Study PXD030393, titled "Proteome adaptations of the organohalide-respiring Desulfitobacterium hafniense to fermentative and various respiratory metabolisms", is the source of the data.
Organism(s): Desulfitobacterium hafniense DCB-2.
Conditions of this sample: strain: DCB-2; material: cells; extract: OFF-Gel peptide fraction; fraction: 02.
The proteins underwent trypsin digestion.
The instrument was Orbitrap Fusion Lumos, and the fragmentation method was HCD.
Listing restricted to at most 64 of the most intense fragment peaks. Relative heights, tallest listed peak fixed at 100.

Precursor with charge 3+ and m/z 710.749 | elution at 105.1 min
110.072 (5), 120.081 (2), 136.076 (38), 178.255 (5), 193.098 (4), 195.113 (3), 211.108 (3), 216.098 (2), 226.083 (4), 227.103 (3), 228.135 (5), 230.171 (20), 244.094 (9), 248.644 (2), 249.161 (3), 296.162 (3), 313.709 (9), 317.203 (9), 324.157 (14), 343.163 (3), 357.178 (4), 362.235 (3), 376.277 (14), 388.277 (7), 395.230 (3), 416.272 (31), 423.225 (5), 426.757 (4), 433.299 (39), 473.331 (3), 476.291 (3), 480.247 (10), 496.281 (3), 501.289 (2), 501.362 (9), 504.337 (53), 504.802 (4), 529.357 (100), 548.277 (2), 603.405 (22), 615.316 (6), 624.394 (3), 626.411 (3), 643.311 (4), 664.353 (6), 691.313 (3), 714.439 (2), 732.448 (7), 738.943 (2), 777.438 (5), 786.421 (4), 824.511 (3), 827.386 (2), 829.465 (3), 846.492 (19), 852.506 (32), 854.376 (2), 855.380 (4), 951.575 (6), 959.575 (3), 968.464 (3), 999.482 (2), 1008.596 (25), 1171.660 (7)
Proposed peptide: [+229.1629]-SVIPPEVGYINEVAGK[+229.1629]
Match confidence: almost certain, 99%
Formula: C92[13C]8H162N20[15N]2O28 | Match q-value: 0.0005 | Organism: Desulfitobacterium hafniense | Neutral mass: 2129.225 Da | Residues whose order the peaks leave open: P5-E6
Assigned peaks: 529.357 (b3), 504.337 (y3), 433.299 (y2), 136.076 (imm. Y), 852.506 (b6), 416.272 (b2), 1008.596 (b8), 603.405 (y4), 230.171 (tag ion), 846.492 (y6), 324.157 (int(PPE)), 376.277 (y1), 480.247 (int(PPEVG)), 501.362 (a3), 244.094 (int(NE)), 317.203 (b1), 1171.660 (b9), 732.448 (y5), 388.277 (a2), 951.575 (b7), 228.135 (int(IN)), 423.225 (int(PPEV)), 643.311 (int(PPEVGY)), 357.178 (int(INE)), 226.083 (int(NE-H2O)), 626.411 (b4), 343.163 (int(NEV)), 227.103 (int(PE)), 824.511 (a6), 829.465 (y6-NH3), 195.113 (int(PP)), 959.575 (y7), 216.098 (int(NE-CO)), 714.439 (y5-H2O)